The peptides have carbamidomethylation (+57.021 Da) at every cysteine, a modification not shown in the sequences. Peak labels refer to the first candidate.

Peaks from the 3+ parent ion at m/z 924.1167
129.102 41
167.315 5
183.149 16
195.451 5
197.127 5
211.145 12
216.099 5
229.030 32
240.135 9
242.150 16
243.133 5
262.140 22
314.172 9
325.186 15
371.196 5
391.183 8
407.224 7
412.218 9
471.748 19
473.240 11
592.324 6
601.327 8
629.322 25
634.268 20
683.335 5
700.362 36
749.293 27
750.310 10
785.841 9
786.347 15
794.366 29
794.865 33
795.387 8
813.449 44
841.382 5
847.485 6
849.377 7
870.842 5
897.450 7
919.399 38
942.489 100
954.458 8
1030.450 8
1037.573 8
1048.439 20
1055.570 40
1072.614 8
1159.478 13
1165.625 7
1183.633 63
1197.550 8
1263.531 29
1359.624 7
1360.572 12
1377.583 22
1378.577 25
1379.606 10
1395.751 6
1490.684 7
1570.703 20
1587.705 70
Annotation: int(PL-CO) at 183.149 | int(PL) at 211.145 | int(SQ) at 216.099 | int(IQ) at 242.150 | int(LE) at 243.133 | y2 at 262.140 | int(ALE) at 314.172 | int(PLN) at 325.186 | y3 at 391.183 | b8(2+) at 407.224 | int(PLNS) at 412.218 | b9(2+) at 471.748 | b4 at 473.240 | b11(2+) at 592.324 | a6 at 601.327 | b6 at 629.322 | y5 at 634.268 | b7-NH3 at 683.335 | b7 at 700.362 | y6 at 749.293 | y14-NH3(2+) at 785.841 | y14-NH3(2+) iso1 at 786.347 | y14(2+) at 794.366 | y14(2+) iso1 at 794.865 | b8 at 813.449 | y15-H2O(2+) at 849.377 | y8 at 919.399 | b9 at 942.489 | y9-H2O at 1030.450 | b10-H2O at 1037.573 | y9 at 1048.439 | b10 at 1055.570 | y10-NH3 at 1159.478 | b11-H2O at 1165.625 | b11 at 1183.633 | y11 at 1263.531 | y12-NH3 at 1360.572 | y12 at 1377.583 | y12 iso1 at 1378.577 | y13 at 1490.684 | y14-NH3 at 1570.703 | y14 at 1587.705
Candidates, best first:
1. KTQDGVALEIQPLNSQEGIDNEEKD - secure, 99%
Modified residues: none
Formula: C115H188N32O47
Theoretical neutral mass: 2769.3305 Da
Share of listed intensity explained: 83%
From protein: Plasma membrane calcium-transporting ATPase 4 (ATP2B4, P23634)
Organism: Homo sapiens
Neutral mass: 2769.328 Da

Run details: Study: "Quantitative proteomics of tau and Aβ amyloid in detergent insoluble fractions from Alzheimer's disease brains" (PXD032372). Sampled organism(s): Homo sapiens. Recorded for this sample: material: frontal cortex; clinical group: Alzheimer's disease. The protein sample was treated with Lys-N for digestion. For these measurements the instrument was Orbitrap Eclipse and fragmentation was done by HCD.